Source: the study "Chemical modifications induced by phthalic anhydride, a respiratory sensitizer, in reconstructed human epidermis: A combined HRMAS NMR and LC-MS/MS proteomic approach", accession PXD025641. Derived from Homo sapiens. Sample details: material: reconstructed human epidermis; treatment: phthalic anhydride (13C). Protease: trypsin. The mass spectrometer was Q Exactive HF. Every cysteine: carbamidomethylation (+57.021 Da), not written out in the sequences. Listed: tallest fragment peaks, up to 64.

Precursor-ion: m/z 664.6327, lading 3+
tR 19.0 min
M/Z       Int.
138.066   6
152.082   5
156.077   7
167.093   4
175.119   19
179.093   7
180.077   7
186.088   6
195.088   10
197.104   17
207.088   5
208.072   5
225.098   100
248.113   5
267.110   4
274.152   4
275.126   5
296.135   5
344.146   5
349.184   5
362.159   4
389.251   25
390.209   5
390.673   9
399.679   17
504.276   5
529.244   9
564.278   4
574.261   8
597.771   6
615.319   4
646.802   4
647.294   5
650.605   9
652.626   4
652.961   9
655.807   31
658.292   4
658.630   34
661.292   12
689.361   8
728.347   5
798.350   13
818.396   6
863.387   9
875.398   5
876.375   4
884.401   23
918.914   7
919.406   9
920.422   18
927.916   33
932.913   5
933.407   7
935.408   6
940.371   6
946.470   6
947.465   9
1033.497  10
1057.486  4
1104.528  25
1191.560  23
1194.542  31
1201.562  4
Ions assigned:
| m/z | ion |
|---|---|
| 167.093 | internal HG-28 |
| 175.119 | y1 |
| 195.088 | internal HG |
| 197.104 | a2 |
| 207.088 | b2-18 |
| 225.098 | b2 |
| 275.126 | internal HH |
| 390.209 | y3 |
| 390.673 | b8-18^2 |
| 399.679 | b8^2 |
| 529.244 | y9^2 |
| 597.771 | y10^2 |
| 658.630 | p-18^3 |
| 798.350 | b8 |
| 875.398 | y16-18^2 |
| 884.401 | y16^2 |
| 918.914 | y17-18^2 |
| 919.406 | y17-17^2 |
| 920.422 | y8 |
| 927.916 | y17^2 |
| 935.408 | b9 |
| 1057.486 | y9 |
| 1194.542 | y10 |
Potential peptides:
1) HSGSASRN(deam)HHGSAWEQSR (uncertain)
2) HSGSASR(cit)NHHGSAWEQSR (uncertain)
The site of the modification is ambiguous.
From protein: Filaggrin (FLG, P20930)
Precursor neutral mass: 1990.876 Da